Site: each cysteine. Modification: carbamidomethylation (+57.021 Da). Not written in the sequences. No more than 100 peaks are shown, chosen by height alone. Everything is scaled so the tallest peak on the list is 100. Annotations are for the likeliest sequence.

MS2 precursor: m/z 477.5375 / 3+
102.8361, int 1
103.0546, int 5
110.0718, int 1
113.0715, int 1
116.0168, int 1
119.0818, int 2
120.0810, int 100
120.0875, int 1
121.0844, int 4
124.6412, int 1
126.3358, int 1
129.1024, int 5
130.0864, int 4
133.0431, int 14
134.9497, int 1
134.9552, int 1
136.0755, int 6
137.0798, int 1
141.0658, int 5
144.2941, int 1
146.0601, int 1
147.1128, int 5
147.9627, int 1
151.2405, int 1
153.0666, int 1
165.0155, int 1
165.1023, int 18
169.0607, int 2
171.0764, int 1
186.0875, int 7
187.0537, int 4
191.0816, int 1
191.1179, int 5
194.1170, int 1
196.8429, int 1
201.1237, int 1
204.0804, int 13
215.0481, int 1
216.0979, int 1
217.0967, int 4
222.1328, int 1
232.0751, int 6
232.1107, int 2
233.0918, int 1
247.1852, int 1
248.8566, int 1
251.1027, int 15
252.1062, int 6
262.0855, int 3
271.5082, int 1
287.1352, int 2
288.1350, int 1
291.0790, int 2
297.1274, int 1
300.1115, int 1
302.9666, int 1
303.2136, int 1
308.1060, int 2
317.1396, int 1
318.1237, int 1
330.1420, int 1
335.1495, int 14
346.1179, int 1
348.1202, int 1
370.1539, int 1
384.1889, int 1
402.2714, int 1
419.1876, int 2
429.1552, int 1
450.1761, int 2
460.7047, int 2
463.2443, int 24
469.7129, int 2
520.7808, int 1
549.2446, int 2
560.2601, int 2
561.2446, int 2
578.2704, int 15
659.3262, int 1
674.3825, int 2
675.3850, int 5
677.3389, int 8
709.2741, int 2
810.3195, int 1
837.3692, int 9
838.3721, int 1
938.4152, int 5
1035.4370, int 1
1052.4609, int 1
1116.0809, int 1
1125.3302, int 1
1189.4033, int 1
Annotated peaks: 147.11 = y1 +K | 303.21 = y2 +R | 463.24 = y3 +C | 578.27 = y4 +D | 677.34 = y5 +V | 837.37 = y6 +C | 419.19 = y6^2+ | 938.42 = y7 +T | 469.71 = y7^2+ | 1052.46 = y8 +N | 308.11 = b2 +FC | 129.10 = y1-H2O | 130.09 = y1-NH3 | 560.26 = y4-H2O | 561.24 = y4-NH3 | 659.33 = y5-H2O | 460.70 = y7-H2O^2+ | 1035.44 = y8-NH3 | 186.09 = int(AN) | 204.08 = int(CA-CO) | 216.10 = int(NT) | 232.08 = int(CA) | 262.09 = int(TC) | 287.14 = int(ANT) | 317.14 = int(CR) | 346.12 = int(CAN) | 120.08 = Imm-F | 133.04 = Imm-C(cam) | 121.08 = Imm-F isotope | 838.37 = y6 isotope
Ranking:
1) FCANTCVDCRK, near certain
Mods: only the fixed ones
Formula: C56H91N19O19S3
Calculated mass: 1429.5901 Da
Error: +0.4 ppm
Matched intensity: 62%
Bonds covered: 9 of 10
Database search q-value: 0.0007
Source protein: Four and a half LIM domains protein 1 (Fhl1, P97447)
Taxon: Mus musculus
Observed mass: 1429.591 Da
Residues the ladder does not order: F1-C2

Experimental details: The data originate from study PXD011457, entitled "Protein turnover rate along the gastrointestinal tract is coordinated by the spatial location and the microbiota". Sample organism: Mus musculus. The sample: treatment: germ-free. Digestion protease: trypsin. MS2 fragmentation method: HCD.